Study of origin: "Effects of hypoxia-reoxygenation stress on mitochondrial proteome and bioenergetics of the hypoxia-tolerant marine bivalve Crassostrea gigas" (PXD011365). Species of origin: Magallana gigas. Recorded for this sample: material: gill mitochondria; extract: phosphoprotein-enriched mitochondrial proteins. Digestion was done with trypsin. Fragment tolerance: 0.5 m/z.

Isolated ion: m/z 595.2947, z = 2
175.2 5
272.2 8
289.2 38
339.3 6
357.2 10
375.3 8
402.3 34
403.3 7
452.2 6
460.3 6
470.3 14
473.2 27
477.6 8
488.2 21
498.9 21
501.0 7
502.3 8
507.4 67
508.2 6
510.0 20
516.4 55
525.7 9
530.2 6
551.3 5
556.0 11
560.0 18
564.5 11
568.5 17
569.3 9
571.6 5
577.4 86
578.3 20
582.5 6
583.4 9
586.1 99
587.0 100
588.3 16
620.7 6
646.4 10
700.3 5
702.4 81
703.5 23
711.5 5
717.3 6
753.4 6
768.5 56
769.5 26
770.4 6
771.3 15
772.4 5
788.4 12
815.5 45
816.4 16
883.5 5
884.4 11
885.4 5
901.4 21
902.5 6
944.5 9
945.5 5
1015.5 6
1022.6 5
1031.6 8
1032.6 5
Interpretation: ASSELDNAINR
Chance of being right: 99%
Close rivals: none
Calculated monoisotopic mass: 1188.5735 Da
Precursor error: +1.1 ppm
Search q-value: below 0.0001
Taxon: Magallana gigas
Precursor neutral mass: 1188.575 Da
Residues whose order the peaks leave open: D6-N7
Fragment annotation: prec-18^2 = 586.1; y6 = 702.4; y9-18^2 = 507.4; y9^2 = 516.4; y7 = 815.5; y2 = 289.2; y3 = 402.3; y4 = 473.2; y6 13C = 703.5; b9 = 901.4; b5 = 488.2; y10^2 = 560.0; y7 13C = 816.4; b8-17 = 771.3; b5-18 = 470.3; b8 = 788.4; b9-17 = 884.4; b4-18 = 357.2; y8 = 944.5; y9 = 1031.6; y2-17 = 272.2; b4 = 375.3; y3 13C = 403.3; b10 = 1015.5; b9 13C = 902.5; b7 = 717.3; a5 = 460.3; b7-17 = 700.3; y1 = 175.2; b8-17 13C = 772.4; b9-18 = 883.5; b9-17 13C = 885.4; y9 13C = 1032.6; y8 13C = 945.5